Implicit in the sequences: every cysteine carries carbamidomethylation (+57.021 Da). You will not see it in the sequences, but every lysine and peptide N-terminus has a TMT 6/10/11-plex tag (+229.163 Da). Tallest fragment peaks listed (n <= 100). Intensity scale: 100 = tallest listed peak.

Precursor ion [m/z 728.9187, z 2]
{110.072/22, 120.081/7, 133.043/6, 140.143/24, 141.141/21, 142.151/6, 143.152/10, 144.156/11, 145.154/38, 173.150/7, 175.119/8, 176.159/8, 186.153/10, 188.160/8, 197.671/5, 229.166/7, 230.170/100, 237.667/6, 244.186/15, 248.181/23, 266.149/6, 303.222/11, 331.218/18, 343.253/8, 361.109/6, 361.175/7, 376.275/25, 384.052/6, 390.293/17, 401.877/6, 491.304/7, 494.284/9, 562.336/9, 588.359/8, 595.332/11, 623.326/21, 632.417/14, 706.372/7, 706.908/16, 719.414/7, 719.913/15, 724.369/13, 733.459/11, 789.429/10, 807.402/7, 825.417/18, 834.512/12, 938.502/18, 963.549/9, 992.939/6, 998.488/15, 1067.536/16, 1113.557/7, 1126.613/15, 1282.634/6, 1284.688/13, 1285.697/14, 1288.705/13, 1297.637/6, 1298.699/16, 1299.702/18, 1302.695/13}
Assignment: TYETTLE[Methyl]K (fairly confident)
Modified residues: methylation on E7; Species: Homo sapiens; Measured neutral mass: 1455.823 Da; Stretches of unproven order: none
Interpreted peaks: 230.17: cleaved tag, 303.22: a1, 331.22: b1, 376.28: y1, 494.28: b2, 595.33: a3, 623.33: b3, 632.42: y3, 719.91: parent-18^2+, 724.37: b4, 733.46: y4, 807.40: b5-18, 825.42: b5, 834.51: y5, 938.50: b6, 963.55: y6, 1126.61: y7

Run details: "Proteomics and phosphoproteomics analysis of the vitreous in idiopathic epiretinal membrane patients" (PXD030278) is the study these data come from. Taxonomy: Homo sapiens. Recorded for this sample: material: vitreous humor. The sample was digested using trypsin. Instrument: Orbitrap Exploris 480, HCD.